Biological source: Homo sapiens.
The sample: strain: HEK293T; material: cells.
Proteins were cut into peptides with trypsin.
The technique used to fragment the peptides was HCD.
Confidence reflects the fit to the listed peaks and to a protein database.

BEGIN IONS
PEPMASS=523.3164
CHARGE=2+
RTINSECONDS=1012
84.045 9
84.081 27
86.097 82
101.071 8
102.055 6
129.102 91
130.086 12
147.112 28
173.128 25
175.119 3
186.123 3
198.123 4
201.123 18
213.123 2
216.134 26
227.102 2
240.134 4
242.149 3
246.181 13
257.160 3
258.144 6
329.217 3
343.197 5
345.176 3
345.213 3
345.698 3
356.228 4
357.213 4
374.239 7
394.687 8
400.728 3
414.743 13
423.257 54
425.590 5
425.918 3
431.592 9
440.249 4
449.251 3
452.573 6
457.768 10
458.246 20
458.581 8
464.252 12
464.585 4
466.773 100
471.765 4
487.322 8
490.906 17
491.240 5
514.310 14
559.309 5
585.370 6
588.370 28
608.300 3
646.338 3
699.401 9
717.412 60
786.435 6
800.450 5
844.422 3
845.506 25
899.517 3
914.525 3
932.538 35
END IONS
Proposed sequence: ISKETIQVK, near certain
Theoretical neutral mass: 1044.6179 Da; Error: +0.3 ppm; Explained intensity: 84%; Bond coverage: 8 of 8; Protein: Transcription initiation factor TFIID subunit 3 (TAF3, Q5VWG9); Position in protein: 352-360; Organism: Homo sapiens; Order not shown by the fragments: none
Interpreted peaks:
imm. E-18 84.05
imm. K-17 84.08
imm. L/I 86.10
imm. Q 101.07
imm. E 102.06
y1-18 129.10
y1-17 130.09
y1 147.11
a2 173.13
internal-SK-18 198.12
b2 201.12
internal-SK 216.13
internal-KE-18 240.13
internal-IQ 242.15
y2 246.18
internal-KE 258.14
b3 329.22
internal-TIQ 343.20
internal-SKE 345.18
y3-18 356.23
y3-17 357.21
y3 374.24
b7(2+) 400.73
y7-17(2+) 414.74
y7(2+) 423.26
b4-18 440.25
y8-18(2+) 457.77
y8(2+) 466.77
y4 487.32
precursor-18(2+) 514.31
b5 559.31
y5 588.37
y6-18 699.40
y6 717.41
b7 800.45
y7 845.51
b8 899.52
y8-18 914.53
y8 932.54